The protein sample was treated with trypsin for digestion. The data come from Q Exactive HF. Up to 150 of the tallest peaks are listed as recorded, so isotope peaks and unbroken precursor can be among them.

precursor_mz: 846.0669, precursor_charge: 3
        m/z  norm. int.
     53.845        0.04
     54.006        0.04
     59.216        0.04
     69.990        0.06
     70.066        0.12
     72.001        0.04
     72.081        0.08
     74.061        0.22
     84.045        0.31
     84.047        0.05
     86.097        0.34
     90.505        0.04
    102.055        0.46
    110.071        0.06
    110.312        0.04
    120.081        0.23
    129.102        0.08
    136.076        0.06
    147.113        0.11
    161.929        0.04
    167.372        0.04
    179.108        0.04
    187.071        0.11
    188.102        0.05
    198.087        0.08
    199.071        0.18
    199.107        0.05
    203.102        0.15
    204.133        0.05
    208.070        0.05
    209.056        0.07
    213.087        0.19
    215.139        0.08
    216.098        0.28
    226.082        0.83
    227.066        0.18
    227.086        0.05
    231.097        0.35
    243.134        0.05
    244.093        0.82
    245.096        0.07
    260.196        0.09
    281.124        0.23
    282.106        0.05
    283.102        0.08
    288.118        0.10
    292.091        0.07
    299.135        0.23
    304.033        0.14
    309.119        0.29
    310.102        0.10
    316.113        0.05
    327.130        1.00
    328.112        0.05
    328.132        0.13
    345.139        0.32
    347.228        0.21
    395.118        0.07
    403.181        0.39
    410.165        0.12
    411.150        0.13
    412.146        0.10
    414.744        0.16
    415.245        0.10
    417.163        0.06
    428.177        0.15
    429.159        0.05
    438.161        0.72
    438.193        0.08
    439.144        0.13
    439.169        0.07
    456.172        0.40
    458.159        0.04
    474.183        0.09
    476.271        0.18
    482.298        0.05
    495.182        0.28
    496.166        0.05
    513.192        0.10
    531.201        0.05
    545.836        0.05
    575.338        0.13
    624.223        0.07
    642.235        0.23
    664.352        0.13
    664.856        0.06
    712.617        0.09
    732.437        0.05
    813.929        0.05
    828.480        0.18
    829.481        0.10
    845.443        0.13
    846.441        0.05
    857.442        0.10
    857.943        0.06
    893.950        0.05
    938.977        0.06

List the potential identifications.
ENTEGEYSGLEHQSFPGVVESLK, 0.99

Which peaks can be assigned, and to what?
147.113 y1, 74.061 y1^2+, 260.196 y2, 347.228 y3, 476.271 y4, 575.338 y5, 828.480 y8, 414.744 y8^2+, 664.352 y12^2+, 813.929 y15^2+, 857.442 y16^2+, 938.977 y17^2+, 244.093 b2, 345.139 b3, 474.183 b4, 531.201 b5, 129.102 y1-H2O, 226.082 b2-H2O, 227.066 b2-NH3, 327.130 b3-H2O, 328.112 b3-NH3, 456.172 b4-H2O, 513.192 b5-H2O, 642.235 b6-H2O, 102.055 a1, 216.098 a2, 187.071 int EG, 203.102 int TE-CO, 213.087 int TE-H2O, 215.139 int LE-CO, 231.097 int TE, 243.134 int LE, 288.118 int TEG, 316.113 int EGE, 417.163 int TEGE, 70.066 immonium P, 72.081 immonium V, 84.045 immonium E-H2O, 86.097 immonium L/I, 110.071 immonium H, 120.081 immonium F, 136.076 immonium Y, 227.086 b2-H2O isotope, 245.096 b2 isotope, 328.132 b3-H2O isotope, 415.245 y8^2+ isotope, 664.856 y12^2+ isotope, 829.481 y8 isotope, 857.943 y16^2+ isotope

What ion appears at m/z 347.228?
The m/z 347.228 peak is y3, meaning the last 3 residues (SLK), charge 1+.

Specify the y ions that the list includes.
y1, y2, y3, y4, y5, y8, y12, y15, y16 and y17.

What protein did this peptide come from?
Isocitrate dehydrogenase [NAD] subunit 1, mitochondrial (CNAG_07851, J9VXW3), residues 159 to 181.